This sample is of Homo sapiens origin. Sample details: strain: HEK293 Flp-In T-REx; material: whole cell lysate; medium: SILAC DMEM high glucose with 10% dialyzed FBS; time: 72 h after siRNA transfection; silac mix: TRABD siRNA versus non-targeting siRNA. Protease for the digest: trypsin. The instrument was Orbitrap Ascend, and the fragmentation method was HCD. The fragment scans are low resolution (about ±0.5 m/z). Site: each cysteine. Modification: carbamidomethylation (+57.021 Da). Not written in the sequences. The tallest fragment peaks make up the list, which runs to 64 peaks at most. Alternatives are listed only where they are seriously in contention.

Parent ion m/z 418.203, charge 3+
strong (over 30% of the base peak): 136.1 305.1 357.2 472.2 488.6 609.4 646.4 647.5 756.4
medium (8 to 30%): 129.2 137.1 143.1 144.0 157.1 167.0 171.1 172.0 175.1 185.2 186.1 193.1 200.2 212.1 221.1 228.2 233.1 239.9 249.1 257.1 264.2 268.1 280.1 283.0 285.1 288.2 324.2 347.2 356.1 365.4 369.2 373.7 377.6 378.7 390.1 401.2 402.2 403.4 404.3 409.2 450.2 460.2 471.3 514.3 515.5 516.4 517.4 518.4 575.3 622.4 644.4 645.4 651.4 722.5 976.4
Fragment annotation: 185.2: y1, 357.2: y3, 472.2: y4, 609.4: y5, 305.1: y5²⁺, 756.4: y6, 378.7: y6²⁺, 460.2: y7²⁺, 976.4: y8, 488.6: y8²⁺, 644.4: b5, 249.1: a2, 136.1: imm Y
Candidates:
  LYGYFHDATR(+10) [almost certain]
Formula: C52[13C]6H79N11[15N]4O16
Bonds covered: 7 of 9
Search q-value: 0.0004
Protein match: Aurora kinase A (AURKA, O14965)
Protein positions: 196-205
Residues the ladder does not order: L1-Y2, A8-T9